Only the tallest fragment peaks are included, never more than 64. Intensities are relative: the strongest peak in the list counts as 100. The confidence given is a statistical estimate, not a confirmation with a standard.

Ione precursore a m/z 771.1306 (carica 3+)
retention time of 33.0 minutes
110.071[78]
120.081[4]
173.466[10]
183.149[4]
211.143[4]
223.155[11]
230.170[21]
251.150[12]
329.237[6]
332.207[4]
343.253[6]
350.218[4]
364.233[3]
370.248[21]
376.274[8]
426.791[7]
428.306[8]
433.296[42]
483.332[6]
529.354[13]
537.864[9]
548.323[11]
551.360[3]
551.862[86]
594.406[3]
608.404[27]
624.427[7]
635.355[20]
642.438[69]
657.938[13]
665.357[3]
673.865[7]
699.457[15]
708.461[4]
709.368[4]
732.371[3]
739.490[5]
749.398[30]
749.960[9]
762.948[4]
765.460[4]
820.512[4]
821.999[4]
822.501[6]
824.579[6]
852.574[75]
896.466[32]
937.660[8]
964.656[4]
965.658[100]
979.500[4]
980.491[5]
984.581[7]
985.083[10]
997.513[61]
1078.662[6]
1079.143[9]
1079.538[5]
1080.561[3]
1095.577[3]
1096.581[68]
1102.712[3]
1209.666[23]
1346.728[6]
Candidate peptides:
1) (tmt)-VVTLPIIHIVTFNSDGK(tmt): secure, 99%
Mods: a TMT 6/10/11-plex tag on the N-terminus and a TMT 6/10/11-plex tag on K17
Molecular formula: C102[13C]8H181N23[15N]2O28
Calculated monoisotopic mass: 2310.3717 Da
Precursor error: -0.7 ppm
Explained intensity: 86%
Neutral mass: 2310.370 Da
Order not fixed by the main ion series: none
Annotated peaks: y1 at 376.274, y2 at 433.296, y3 at 548.323, y4 at 635.355, y5 at 749.398, y6 at 896.466, y7 at 997.513, y8 at 1096.581, y9 at 1209.666, y10 at 1346.728, y10++ at 673.865, b1 at 329.237, b2 at 428.306, b3 at 529.354, b4 at 642.438, b5 at 739.490, b6 at 852.574, b7 at 965.658, b8 at 1102.712, b8++ at 551.862, b9++ at 608.404, b10++ at 657.938, b11++ at 708.461, y5-NH3 at 732.371, y7-H2O at 979.500, y7-NH3 at 980.491, y10-NH3++ at 665.357, b4-H2O at 624.427, b11-H2O++ at 699.457, a6 at 824.579, a7 at 937.660, precursor-NH3+++ at 765.460, LP-CO internal at 183.149, LP internal at 211.143, IH-CO internal at 223.155, IH internal at 251.150, HIV internal at 350.218, IIH internal at 364.233, imm H at 110.071, imm F at 120.081, intact tag at 230.170

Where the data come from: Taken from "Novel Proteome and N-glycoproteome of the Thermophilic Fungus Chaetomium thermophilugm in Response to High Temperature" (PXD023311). This one is from Thermochaetoides thermophila. Sample conditions: strain: CGMCC 3.17990; material: mycelium; medium: CCM medium; time: 3 days growth; temperature: 30, 50 and 55 °C mixed in one TMT set; fraction: 13. enzyme=trypsin. Note that the data were acquired on Q Exactive Plus with HCD fragmentation.